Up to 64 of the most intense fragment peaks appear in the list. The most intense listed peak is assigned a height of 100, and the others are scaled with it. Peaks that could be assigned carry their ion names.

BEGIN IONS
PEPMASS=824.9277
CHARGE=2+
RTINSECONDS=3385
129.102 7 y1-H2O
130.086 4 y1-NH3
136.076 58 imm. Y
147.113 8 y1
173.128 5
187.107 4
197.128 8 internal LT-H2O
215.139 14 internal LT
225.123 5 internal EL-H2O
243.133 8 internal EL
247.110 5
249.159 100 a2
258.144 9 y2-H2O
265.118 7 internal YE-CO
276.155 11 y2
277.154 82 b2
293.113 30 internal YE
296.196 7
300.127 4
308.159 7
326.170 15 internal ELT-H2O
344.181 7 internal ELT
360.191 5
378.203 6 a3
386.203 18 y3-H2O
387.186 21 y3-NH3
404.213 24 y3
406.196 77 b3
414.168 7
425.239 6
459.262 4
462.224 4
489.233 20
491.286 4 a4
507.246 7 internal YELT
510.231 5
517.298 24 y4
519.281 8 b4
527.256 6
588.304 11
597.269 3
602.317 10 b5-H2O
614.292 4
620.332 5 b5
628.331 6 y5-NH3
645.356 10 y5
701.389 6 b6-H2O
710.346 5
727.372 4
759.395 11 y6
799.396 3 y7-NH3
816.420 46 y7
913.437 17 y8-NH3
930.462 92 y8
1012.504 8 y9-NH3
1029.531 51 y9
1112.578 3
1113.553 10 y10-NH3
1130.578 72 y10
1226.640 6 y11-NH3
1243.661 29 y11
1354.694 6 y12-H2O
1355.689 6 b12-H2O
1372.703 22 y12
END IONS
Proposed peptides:
1. LYELTVNGNQIQEK: 0.99
Mods: none | Formula: C72H117N19O25 | Theoretical neutral mass: 1647.8468 Da | Error: -3.6 ppm | Backbone bonds with an ion: 12 of 13 | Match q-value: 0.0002 | Source protein: Uncharacterized protein (PBR_1982, D8DWF0) | Species: Segatella baroniae | Residues the ladder does not order: L1-Y2

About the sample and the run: The sample is from Segatella baroniae B14. Conditions of this sample: strain: B14; material: cells; medium: M2-B. Cleavage enzyme: trypsin. Instrument = Q Exactive HF; fragmentation = HCD.